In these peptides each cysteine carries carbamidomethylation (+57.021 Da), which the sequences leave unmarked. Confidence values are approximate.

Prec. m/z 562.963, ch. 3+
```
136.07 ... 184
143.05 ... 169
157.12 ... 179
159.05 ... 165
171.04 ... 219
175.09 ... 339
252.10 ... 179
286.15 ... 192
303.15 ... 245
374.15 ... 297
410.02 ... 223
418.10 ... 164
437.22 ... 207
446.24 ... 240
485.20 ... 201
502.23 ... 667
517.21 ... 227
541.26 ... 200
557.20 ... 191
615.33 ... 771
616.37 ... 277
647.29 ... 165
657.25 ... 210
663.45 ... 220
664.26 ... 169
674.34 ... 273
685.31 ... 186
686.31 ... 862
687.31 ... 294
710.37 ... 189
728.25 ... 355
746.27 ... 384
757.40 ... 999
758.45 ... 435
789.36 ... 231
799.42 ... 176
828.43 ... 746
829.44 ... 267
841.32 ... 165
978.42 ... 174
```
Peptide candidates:
  GGSDTSAVALAAALQAQR | 0.99
Elemental formula: C69H119N23O26
Calculated monoisotopic mass: 1685.8697 Da
Explained intensity: 70%
Backbone bonds with an ion: 11 of 17
Precursor neutral mass: 1685.867 Da
Residues whose order the peaks leave open: G1-D4, S6-A9
Interpreted peaks:
y1-18	157.12
b4(2+)	159.05
y1	175.09
y2-17	286.15
y2	303.15
y3	374.15
b5	418.10
y4-17	485.20
y4	502.23
p-18(3+)	557.20
y5	615.33
y5 13C	616.37
a8	647.29
b8-18 or b15(2+)	657.25
y6	686.31
y6 13C	687.31
b9-18	728.25
b9	746.27
y7	757.40
y7 13C	758.45
y8	828.43
y8 13C	829.44

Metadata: The analysed material came from Trichodesmium erythraeum IMS101. Sample details: strain: IMS101. The proteins were cleaved with trypsin. Acquisition was done on Orbitrap Fusion. Fragment masses are of low resolution, good to about 0.5 m/z.